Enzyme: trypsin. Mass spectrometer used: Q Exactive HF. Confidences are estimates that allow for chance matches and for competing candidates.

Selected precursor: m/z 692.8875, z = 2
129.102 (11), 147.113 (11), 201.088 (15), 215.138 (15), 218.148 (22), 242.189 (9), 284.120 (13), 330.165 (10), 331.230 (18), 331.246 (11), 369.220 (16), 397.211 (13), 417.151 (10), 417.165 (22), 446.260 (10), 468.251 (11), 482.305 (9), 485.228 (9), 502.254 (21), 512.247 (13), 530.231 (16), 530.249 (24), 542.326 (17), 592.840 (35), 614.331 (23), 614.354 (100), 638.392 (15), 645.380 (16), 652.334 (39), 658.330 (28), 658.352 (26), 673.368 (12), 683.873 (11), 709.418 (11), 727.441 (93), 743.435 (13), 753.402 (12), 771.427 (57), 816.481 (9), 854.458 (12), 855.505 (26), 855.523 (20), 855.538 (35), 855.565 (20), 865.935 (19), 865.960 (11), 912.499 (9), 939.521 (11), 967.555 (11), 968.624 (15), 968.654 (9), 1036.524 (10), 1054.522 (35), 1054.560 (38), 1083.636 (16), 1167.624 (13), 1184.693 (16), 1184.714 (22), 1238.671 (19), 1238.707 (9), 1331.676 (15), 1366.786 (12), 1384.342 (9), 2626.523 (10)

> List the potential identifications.
AETDLKLPADIAK (high)

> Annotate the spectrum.
129.102 -> y1-H2O | 147.113 -> y1 | 201.088 -> b2 | 218.148 -> y2 | 242.189 -> internal-LK | 284.120 -> b3-H2O | 330.165 -> internal-TDL | 331.230 -> y3 | 397.211 -> internal-LPAD | 417.165 -> b4 | 446.260 -> y4 | 502.254 -> a5 | 530.249 -> b5 | 542.326 -> y10++ | 592.840 -> y11++ | 614.354 -> y6 | 658.330 -> b6 | 683.873 -> prec-H2O++ | 709.418 -> y7-H2O | 727.441 -> y7 | 743.435 -> a7 | 753.402 -> b7-H2O | 771.427 -> b7 | 855.523 -> y8 | 939.521 -> b9 | 968.624 -> y9 | 1036.524 -> b10-H2O | 1054.560 -> b10 | 1083.636 -> y10 | 1167.624 -> b11 | 1184.693 -> y11 | 1238.671 -> b12

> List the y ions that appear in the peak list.
y1, y2, y3, y4, y6, y7, y8, y9, y10 and y11.